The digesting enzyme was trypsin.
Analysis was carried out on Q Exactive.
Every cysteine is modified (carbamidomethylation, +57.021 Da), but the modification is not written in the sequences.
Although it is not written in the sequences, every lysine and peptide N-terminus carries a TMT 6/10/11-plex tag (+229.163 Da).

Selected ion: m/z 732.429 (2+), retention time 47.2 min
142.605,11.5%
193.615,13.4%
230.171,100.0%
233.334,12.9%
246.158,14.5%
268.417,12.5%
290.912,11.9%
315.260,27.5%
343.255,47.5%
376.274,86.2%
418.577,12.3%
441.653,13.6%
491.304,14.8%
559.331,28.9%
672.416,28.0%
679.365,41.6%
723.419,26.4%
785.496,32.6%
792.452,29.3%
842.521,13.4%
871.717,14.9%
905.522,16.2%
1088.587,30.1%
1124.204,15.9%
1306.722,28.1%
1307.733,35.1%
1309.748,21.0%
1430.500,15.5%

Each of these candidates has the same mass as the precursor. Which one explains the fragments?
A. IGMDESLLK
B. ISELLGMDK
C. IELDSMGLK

(B)
Compare the matched b and y ions: 3 for A, 10 for B and 3 for C.

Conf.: almost certain
Explained peaks: intact tag 230.171 | a1 315.260 | b1 343.255 | y1 376.274 | y2 491.304 | b3 559.331 | b4 672.416 | y4 679.365 | precursor-H2O²⁺ 723.419 | b5 785.496 | y5 792.452 | b6 842.521 | b8 1088.587